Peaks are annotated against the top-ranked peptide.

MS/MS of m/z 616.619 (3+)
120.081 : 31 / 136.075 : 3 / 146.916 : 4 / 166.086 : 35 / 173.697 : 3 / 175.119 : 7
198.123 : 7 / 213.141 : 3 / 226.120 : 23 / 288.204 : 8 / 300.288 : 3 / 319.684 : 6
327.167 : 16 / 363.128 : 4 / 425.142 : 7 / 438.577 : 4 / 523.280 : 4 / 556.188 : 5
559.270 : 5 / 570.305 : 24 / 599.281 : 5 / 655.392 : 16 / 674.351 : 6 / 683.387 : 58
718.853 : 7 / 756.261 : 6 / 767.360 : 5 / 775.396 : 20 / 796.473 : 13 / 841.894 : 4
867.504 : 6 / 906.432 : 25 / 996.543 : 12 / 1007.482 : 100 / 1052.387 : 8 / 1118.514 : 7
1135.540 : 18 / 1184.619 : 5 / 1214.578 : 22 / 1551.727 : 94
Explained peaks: 120.081 immonium F, 166.086 y1, 425.142 internal-GHDD, 570.305 b5, 655.392 a6, 683.387 b6, 718.853 b13^2, 767.360 b14-H2O^2, 796.473 b7, 841.894 b15^2, 867.504 b8, 996.543 b9, 1052.387 y9, 1184.619 b11, 1551.727 b14
Sequences that fit:
1. ERGLNLLAEMGHDDMF: 0.99
Modified residues: none | Explained intensity: 51% | Bonds covered: 9 of 15 | Measured neutral mass: 1846.835 Da | Order not shown by the fragments: E1-N5, M10-G11, H12-D13

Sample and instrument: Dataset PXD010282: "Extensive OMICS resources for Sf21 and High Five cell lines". The study covers Spodoptera frugiperda and Trichoplusia ni. Sample conditions: strain: High Five; material: cells; extract: tryptic peptides, high pH reversed-phase prefractionated; method: MaxQuant Andromeda peak list, HCD FTMS. The protease here was trypsin. Multiply charged fragments may be listed at their singly charged m/z, since the data were charge-deconvoluted.